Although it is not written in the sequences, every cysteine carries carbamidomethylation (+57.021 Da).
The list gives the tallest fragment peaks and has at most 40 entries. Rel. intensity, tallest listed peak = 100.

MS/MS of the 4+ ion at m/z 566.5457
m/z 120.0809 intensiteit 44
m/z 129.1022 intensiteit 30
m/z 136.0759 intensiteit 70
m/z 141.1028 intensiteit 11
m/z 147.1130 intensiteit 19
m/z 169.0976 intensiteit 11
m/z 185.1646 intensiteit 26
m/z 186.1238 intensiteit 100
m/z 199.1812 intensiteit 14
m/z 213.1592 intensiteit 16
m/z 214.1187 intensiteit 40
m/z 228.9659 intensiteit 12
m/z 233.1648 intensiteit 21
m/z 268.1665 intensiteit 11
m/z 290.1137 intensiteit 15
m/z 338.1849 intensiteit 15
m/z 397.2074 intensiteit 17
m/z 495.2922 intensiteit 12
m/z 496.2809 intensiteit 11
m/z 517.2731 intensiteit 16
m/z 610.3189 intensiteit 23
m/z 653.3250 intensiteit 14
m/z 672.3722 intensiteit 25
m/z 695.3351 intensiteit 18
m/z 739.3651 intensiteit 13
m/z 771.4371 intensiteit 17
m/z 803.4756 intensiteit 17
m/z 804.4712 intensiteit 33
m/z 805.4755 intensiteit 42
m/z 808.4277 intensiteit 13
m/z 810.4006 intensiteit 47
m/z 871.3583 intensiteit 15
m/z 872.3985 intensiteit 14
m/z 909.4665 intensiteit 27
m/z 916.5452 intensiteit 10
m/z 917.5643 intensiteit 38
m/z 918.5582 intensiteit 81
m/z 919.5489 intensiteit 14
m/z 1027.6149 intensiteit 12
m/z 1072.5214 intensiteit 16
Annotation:
m/z 147.1130: y1+ +K
m/z 495.2922: y4+ +GKY
m/z 610.3189: y5+ +D
m/z 739.3651: y6+ +E
m/z 810.4006: y7+ +A
m/z 909.4665: y8+ +V
m/z 1072.5214: y9+ +Y
m/z 672.3722: b6+
m/z 771.4371: b7+ +V
m/z 129.1022: y1-H2O+
m/z 268.1665: internal PGL
m/z 397.2074: internal PGLE
m/z 120.0809: immonium F
m/z 136.0759: immonium Y
Proposed sequence: KFPGLEVLGSYYVAEDGKYK (0.90)
Precursor mass error: -1.6 ppm
Explained intensity: 37%
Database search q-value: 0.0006
Neutral mass: 2262.154 Da
Residues whose order the peaks leave open: K1-E6, L8-Y11, G17-Y19

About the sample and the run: Conditions of this sample: organism: Metallosphaera javensis; material: whole cells; treatment: none (host monoculture). The peptides result from digestion with trypsin. Fragmentation: HCD; instrument: Orbitrap Exploris 480.